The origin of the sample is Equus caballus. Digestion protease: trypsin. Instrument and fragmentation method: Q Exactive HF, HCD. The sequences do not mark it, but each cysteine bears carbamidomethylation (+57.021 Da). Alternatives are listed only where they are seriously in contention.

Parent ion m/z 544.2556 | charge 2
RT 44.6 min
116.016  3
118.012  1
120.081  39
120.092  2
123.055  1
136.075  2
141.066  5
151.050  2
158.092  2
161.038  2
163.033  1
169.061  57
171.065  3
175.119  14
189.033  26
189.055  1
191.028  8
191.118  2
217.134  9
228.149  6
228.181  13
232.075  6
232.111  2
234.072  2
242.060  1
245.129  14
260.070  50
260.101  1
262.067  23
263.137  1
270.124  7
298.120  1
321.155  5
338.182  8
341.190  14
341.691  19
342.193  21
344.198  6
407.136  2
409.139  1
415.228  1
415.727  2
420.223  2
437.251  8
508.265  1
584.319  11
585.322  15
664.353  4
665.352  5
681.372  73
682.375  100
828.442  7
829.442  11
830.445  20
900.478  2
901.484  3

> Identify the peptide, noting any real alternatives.
1. [+27.9949]-CAFPFVYR (prob. 0.90)

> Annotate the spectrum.
175.119 = y1 | 338.182 = y2 | 437.251 = y3 | 584.319 = y4 | 681.372 = y5 | 341.190 = y5++ | 828.442 = y6 | 189.033 = b1 | 260.070 = b2 | 407.136 = b3 | 158.092 = y1-NH3 | 321.155 = y2-NH3 | 420.223 = y3-NH3 | 242.060 = b2-H2O | 161.038 = a1 | 232.075 = a2 | 217.134 = internal FP-CO | 245.129 = internal FP | 263.137 = internal VY | 344.198 = internal PFV | 120.081 = Imm-F | 136.075 = Imm-Y

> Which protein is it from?
Seminal plasma protein HSP-1 (P81121), residues 79 to 86 (not unique: other genes encoding it, 2).

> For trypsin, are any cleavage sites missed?
No site was missed.